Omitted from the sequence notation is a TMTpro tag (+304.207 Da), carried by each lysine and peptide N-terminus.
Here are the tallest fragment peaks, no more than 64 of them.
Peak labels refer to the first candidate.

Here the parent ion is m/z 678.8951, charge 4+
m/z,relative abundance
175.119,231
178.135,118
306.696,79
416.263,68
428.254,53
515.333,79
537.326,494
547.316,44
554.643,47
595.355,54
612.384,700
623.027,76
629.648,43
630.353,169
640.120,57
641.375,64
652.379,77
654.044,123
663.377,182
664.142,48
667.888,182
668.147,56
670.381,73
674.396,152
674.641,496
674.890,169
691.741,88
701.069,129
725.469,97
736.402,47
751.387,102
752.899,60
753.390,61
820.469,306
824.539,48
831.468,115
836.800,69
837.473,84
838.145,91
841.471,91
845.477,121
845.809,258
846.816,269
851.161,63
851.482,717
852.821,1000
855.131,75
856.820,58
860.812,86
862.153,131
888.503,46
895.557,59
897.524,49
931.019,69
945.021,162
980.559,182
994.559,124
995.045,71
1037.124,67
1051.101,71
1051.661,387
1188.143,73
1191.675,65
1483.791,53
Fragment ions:
175.119 → y1 +R
416.263 → y3 +LQ
515.333 → y4 +V
612.384 → y5 +P
306.696 → y5^2+
725.469 → y6 +I
824.539 → y7 +V
1051.661 → y10 +GVA
630.353 → y12^2+ +AD(+21.98)
831.468 → b9^2+
554.643 → b9^3+
945.021 → b12^2+ +GVA
994.559 → b13^2+ +V
663.377 → b13^3+
1051.101 → b14^2+ +I
701.069 → b14^3+
846.816 → b18^3+
595.355 → y5-17
736.402 → y14-17^2+
674.396 → precursor-18^4+
674.641 → precursor-17^4+
674.890 → precursor-17^4+ iso1
Likeliest peptide: TTRKEQTADGVAVIPVLQR and a sodium ion in place of a proton (+21.982 Da), position not fixed by the fragments (90%)
From protein: ADP-sugar pyrophosphatase (NUDT5, Q9UKK9); Position in protein: 52-70

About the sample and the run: Taxon: Homo sapiens. Sample details: strain: HAP1; material: cells; genotype: MTHFD1 K56R; extract: BFP pulldown. Proteins were cut into peptides with trypsin. Mass spectrometer Orbitrap Fusion Lumos, fragmentation HCD.